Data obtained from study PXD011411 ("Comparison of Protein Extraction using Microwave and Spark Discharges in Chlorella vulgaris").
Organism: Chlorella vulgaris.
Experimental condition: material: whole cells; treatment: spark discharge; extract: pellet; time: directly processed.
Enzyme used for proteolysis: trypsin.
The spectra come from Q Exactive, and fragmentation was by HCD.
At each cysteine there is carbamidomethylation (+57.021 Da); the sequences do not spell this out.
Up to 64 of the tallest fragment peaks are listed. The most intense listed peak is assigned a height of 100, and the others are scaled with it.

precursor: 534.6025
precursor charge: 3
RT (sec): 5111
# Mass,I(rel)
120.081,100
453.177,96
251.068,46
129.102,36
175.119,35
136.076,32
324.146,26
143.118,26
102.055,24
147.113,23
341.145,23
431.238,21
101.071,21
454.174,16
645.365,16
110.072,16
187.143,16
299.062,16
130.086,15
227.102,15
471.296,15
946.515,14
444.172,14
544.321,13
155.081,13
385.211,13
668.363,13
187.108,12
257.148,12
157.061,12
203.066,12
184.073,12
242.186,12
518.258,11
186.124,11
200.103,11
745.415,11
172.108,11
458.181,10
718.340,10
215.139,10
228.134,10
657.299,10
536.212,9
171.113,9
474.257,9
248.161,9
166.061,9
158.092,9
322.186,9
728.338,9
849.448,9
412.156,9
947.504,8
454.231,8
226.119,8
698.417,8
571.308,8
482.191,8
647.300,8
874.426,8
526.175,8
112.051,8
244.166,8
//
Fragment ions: [(175.119, "y1 +R"), (431.238, "y3 +QQ"), (544.321, "y4 +I"), (645.365, "y5 +T"), (849.448, "y7 +GF"), (946.515, "y8 +P"), (203.066, "b2 +SD"), (158.092, "y1-17"), (526.175, "b5-17"), (341.145, "internal-PEN"), (454.231, "internal-PENL"), (101.071, "immonium Q"), (102.055, "immonium E"), (120.081, "immonium F")]
Match: SDPENLPGFTIQQR [firm, 99%]
Calculated mass: 1600.7845 Da
Precursor mass error: +0.7 ppm
Share of listed intensity explained: 29%
Cleavages seen: 7 of 13
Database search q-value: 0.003
Protein: NodB homology domain-containing protein (D9Q98_004537, A0A9D4TQ89)
Taxon: Chlorella vulgaris
Observed mass: 1600.786 Da
Stretches of unproven order: S1-D2, P3-L6, G8-F9